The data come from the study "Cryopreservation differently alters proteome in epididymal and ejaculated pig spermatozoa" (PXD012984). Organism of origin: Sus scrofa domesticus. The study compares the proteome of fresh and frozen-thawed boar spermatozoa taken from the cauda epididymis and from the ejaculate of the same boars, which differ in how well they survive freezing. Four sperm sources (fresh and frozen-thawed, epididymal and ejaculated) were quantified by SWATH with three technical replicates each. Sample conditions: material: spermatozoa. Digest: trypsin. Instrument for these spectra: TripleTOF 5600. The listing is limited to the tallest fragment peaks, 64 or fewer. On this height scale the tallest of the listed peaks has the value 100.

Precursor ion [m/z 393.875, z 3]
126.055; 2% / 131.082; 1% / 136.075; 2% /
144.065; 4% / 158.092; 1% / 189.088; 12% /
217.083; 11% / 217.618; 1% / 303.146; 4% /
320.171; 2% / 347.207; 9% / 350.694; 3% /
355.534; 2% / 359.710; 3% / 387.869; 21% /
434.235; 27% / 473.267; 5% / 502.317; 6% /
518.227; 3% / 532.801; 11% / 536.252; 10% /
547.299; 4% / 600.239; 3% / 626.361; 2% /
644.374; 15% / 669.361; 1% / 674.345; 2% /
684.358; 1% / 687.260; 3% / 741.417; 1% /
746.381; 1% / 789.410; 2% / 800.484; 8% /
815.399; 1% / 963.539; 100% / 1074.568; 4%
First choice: DTYRPLSATR
Assignment confidence: 99%
Also possible: none in contention
Modifications: none
Calculated monoisotopic mass: 1178.6044 Da
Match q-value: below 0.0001
Stretches of unproven order: P5-L6, A8-R10
Assignments: 136.075 -> Imm-Y, 158.092 -> y1-NH3, 189.088 -> a2, 217.083 -> b2, 217.618 -> y4 2+, 320.171 -> int(YR), 347.207 -> y3, 355.534 -> y9 3+, 387.869 -> prec-H2O 3+, 434.235 -> y4, 473.267 -> y8-H2O 2+, 518.227 -> b4-H2O, 532.801 -> y9 2+, 536.252 -> b4, 626.361 -> y6-H2O, 644.374 -> y6, 746.381 -> b6, 800.484 -> y7, 815.399 -> b7-H2O, 963.539 -> y8